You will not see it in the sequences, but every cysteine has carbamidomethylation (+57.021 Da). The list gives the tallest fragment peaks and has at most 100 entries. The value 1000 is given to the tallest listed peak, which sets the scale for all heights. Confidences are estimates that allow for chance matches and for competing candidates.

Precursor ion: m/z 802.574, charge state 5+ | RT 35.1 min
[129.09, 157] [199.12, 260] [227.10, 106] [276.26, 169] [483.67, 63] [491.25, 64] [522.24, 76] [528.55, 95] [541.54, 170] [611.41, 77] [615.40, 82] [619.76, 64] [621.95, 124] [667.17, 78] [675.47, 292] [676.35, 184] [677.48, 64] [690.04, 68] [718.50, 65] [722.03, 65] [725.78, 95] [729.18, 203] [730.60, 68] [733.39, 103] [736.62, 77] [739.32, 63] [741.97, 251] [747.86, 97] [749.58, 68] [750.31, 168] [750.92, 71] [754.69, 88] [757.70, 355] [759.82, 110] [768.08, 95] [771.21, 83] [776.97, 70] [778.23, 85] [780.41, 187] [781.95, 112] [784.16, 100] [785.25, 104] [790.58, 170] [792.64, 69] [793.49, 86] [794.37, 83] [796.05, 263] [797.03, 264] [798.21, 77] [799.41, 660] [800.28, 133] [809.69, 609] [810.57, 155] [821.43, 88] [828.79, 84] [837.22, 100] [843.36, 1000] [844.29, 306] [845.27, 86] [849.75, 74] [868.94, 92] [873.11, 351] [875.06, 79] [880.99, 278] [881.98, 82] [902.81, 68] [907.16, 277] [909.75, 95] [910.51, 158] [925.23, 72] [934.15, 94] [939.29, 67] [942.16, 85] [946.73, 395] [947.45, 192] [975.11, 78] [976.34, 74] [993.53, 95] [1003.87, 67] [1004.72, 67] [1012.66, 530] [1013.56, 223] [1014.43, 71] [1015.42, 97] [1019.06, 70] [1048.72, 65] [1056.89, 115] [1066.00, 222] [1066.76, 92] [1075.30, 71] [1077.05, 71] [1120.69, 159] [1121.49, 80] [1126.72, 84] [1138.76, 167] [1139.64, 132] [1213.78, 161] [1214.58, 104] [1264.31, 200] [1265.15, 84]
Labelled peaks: 276.26 is y(2) +TR | 615.40 is y(5) +PLE | 729.18 is y(6) +N | 491.25 is y(8)^2 +HD | 621.95 is y(10)^2 +CT | 1012.66 is y(17)^2 | 1077.05 is y(18)^2 +E | 1120.69 is y(19)^2 +S | 790.58 is y(20)^3 +E | 1213.78 is y(21)^2 +G | 809.69 is y(21)^3 | 1264.31 is y(22)^2 +T | 843.36 is y(22)^3 | 880.99 is y(23)^3 +L | 227.10 is b(2) +II | 522.24 is b(5) +SAH | 739.32 is b(7) +GC | 483.67 is b(9)^2 +KV | 741.97 is b(14)^2 | 993.53 is b(19)^2 | 199.12 is a(2)
Candidate sequences:
  IISAHGCKVDNSSLTGESEPQTRSPDCTHDNPLETR, 0.99
Intensity explained: 32% | Source protein: Sodium/potassium-transporting ATPase subunit alpha-3 (Atp1a3, Q6PIC6)

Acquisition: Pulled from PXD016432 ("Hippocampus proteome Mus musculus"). Source species: Mus musculus. The proteins were cleaved with trypsin. Recorded with HCD fragmentation (instrument: Orbitrap Fusion ETD). Fragment tolerance: 0.5 m/z.